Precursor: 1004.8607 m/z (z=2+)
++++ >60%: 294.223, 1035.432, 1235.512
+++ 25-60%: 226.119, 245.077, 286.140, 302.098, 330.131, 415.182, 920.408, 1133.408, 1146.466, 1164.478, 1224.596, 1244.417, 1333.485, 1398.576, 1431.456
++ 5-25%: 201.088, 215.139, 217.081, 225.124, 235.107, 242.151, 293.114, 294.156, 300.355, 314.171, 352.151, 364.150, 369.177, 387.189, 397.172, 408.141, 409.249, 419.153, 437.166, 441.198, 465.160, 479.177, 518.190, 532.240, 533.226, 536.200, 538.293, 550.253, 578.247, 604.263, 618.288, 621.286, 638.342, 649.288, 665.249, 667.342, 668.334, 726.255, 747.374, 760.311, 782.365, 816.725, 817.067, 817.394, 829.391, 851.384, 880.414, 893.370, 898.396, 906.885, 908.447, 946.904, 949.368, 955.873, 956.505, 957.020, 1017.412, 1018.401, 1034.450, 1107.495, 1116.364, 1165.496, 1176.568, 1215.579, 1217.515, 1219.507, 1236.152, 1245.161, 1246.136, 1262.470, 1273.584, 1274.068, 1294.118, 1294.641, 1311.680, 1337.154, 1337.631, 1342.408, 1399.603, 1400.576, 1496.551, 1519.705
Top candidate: IGDEYAEDS[Phospho]S[Phospho]DEEDIR[Label:13C(6)]
Est. probability: 99%
Modified residues: phosphorylation on S9, phosphorylation on S10 and a heavy SILAC label on R16; Formula: C68[13C]6H113N19O42P2; Calculated mass: 2007.6967 Da; Error: +5.0 ppm; Explained intensity: 39%; Cleavages seen: 11 of 15
Explained peaks:
294.223,y2
409.249,y3
538.293,y4
667.342,y5
782.365,y6
949.368,y7
1116.364,y8
1431.456,y11
286.140,b3
415.182,b4
578.247,b5
649.288,b6
893.370,b8
851.384,y7-H3PO4
1018.401,y8-H3PO4
1133.408,y9-H3PO4
1262.470,y10-H3PO4
1342.408,y10-H2O
1333.485,y11-H3PO4
1496.551,y12-H3PO4
397.172,b4-H2O
760.311,b7-H2O
1244.417,b11-H3PO4
387.189,a4
550.253,a5
621.286,a6
955.873,p-H3PO4²⁺
302.098,GDE internal
364.150,EYA internal
408.141,DEY internal
465.160,GDEY internal
479.177,DEYA internal

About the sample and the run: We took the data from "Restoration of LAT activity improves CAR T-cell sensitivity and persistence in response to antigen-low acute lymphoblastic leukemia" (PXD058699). The sample is from Homo sapiens. Sample conditions: strain: Jurkat (CD22BBz CAR clone) co-incubated with NALM6; material: cells; time: 15 min co-incubation; extract: phosphopeptides (TiO2 and Fe-NTA enrichment); fraction: high pH fraction 6. Protease for the digest: trypsin. Instrument: Q Exactive HF-X, HCD.